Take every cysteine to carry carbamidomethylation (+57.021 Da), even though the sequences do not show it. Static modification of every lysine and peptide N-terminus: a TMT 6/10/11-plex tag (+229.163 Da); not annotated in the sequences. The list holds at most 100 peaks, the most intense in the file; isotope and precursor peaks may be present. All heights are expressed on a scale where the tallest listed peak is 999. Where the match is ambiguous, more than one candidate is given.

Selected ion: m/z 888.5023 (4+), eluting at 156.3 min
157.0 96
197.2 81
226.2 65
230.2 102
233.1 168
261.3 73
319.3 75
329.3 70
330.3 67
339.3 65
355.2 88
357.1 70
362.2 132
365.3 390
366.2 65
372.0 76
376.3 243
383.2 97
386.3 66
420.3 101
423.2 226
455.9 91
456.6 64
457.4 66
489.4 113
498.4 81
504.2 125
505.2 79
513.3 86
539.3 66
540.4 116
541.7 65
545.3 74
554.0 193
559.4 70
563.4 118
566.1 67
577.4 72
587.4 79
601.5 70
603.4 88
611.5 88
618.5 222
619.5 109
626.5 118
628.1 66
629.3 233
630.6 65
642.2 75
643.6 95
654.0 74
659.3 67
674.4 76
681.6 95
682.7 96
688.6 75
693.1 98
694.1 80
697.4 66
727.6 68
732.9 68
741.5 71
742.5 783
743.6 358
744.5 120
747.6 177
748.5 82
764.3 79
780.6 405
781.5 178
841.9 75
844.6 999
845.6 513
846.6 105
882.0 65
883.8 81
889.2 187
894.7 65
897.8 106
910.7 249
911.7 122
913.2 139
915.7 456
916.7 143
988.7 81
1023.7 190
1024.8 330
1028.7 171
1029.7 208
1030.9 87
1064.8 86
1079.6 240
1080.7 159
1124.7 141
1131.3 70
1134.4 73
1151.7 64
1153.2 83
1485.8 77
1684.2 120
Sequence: VVSNLPAITMEEVAPVSVSDAALLAPEEIK
ID confidence: 0.90
Formula: C153[13C]8H270N34[15N]2O50S
Theoretical neutral mass: 3549.9621 Da
Error: +5.1 ppm
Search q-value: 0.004
Protein match: U3 small nucleolar ribonucleoprotein protein MPP10 (MPHOSPH10, O00566)
Protein positions: 526-555
Species: Homo sapiens
Order not fixed by the main ion series: V2-N4, P6-A7, M10-E11, E12-A14, P15-V18, S19-L23
Explained peaks:
m/z 329.3: b1
m/z 376.3: y1
m/z 489.4: y2
m/z 611.5: b4-H2O
m/z 618.5: y3
m/z 619.5: y3 isotope
m/z 629.3: b4
m/z 693.1: b11 2+
m/z 742.5: b5
m/z 743.6: b5 isotope
m/z 747.6: y4
m/z 748.5: y4 isotope
m/z 844.6: y5
m/z 845.6: y5 isotope
m/z 882.0: b15-H2O 2+
m/z 910.7: b7
m/z 911.7: b7 isotope
m/z 915.7: y6
m/z 916.7: y6 isotope
m/z 1023.7: b8
m/z 1024.8: b18-H2O 2+
m/z 1028.7: y7
m/z 1124.7: b9
m/z 1485.8: y12
m/z 1684.2: b14

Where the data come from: Taxonomy: Homo sapiens. The sample was digested using trypsin. Run on Orbitrap Fusion, fragmented with HCD. Low-resolution MS/MS; allow 0.5 m/z on fragment masses.